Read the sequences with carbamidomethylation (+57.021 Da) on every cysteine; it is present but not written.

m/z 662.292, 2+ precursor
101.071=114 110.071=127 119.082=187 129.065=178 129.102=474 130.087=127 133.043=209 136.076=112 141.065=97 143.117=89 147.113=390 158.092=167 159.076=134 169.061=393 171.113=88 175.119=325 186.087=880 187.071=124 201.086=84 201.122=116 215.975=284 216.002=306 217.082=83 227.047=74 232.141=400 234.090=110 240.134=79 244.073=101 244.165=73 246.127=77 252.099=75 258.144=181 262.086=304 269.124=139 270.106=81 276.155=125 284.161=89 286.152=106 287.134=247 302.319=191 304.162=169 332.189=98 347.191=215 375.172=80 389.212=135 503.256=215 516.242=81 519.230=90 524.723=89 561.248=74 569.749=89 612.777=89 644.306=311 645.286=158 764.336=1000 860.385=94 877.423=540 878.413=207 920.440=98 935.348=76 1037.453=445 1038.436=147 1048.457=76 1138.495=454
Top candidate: GQTCLTCNGGQK
Confidence in the match: near certain, 99%
Bonds covered: 8 of 11
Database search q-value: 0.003
Residues whose order the peaks leave open: G1-Q2, T6-C7, G10-Q11
Peak assignments:
* 147.113 = y(1)
* 332.189 = y(3)
* 389.212 = y(4)
* 503.256 = y(5)
* 764.336 = y(7)
* 877.423 = y(8)
* 1037.453 = y(9)
* 519.230 = y(9) 2+
* 1138.495 = y(10)
* 569.749 = y(10) 2+
* 186.087 = b(2)
* 287.134 = b(3)
* 129.102 = y(1)-H2O
* 130.087 = y(1)-NH3
* 258.144 = y(2)-NH3
* 860.385 = y(8)-NH3
* 561.248 = y(10)-NH3 2+
* 169.061 = b(2)-NH3
* 269.124 = b(3)-H2O
* 270.106 = b(3)-NH3
* 158.092 = a(2)
* 234.090 = int. TC-CO
* 244.073 = int. TC-H2O
* 262.086 = int. TC
* 375.172 = int. TCL
* 101.071 = Imm-Q
* 133.043 = Imm-C(cam)

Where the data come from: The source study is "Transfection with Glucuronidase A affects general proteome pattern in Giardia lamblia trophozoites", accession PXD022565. Taxon: Giardia duodenalis assemblage B. Conditions of this sample: strain: WBC6; material: trophozoites; genotype: wild type (untransfected); medium: modified TYI-S-33. The enzyme used for digestion was trypsin. MS2 spectra: HCD, acquired on Q Exactive HF.